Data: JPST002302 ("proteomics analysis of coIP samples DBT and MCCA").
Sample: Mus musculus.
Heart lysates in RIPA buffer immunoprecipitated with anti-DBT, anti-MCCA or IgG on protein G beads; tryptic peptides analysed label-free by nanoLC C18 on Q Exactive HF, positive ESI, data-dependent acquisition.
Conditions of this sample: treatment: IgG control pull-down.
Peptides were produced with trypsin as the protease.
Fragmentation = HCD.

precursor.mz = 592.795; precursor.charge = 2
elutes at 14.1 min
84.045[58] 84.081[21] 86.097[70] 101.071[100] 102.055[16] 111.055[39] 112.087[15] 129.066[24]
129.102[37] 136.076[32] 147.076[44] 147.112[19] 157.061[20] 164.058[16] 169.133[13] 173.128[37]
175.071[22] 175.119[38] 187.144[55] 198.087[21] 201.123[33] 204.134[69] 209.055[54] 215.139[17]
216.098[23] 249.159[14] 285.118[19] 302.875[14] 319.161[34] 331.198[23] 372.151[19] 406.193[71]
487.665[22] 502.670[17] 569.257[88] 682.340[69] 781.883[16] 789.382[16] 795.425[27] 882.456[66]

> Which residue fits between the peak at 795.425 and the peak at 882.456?
Between the peaks lies a gap of 87.031, matching serine (S), for which the residue mass is 87.032.

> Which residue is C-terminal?
The residue is lysine (K).

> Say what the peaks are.
y(1) +K 147.112
y(2) +G 204.134
y(3) +N[Deamidated] 319.161
y(4) +S 406.193
y(5) +Y 569.257
y(6) +L 682.340
y(7) +L 795.425
y(8) +S 882.456
b(2) +SS 175.071
y(1)-H2O 129.102
b(2)-H2O 157.061
b(3)-H2O 285.118
b(4)-H2O 372.151
a(2) 147.076
SL-CO internal 173.128
SQ-H2O internal 198.087
SL internal 201.123
SQ internal 216.098
imm Q-NH3 84.045
imm K-NH3 84.081
imm L/I 86.097
imm Q 101.071
imm Y 136.076

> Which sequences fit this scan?
SSQSLLYSN[Deamidated]GK
Estimated confidence: very high

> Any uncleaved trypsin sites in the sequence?
None present.

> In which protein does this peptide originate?
Immmunoglobulin light chain variable region (U5JE44), residues 24 to 34; it is shared, with other genes numbering 2.

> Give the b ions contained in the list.
b2.

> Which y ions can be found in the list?
y1, y2, y3, y4, y5, y6, y7 and y8.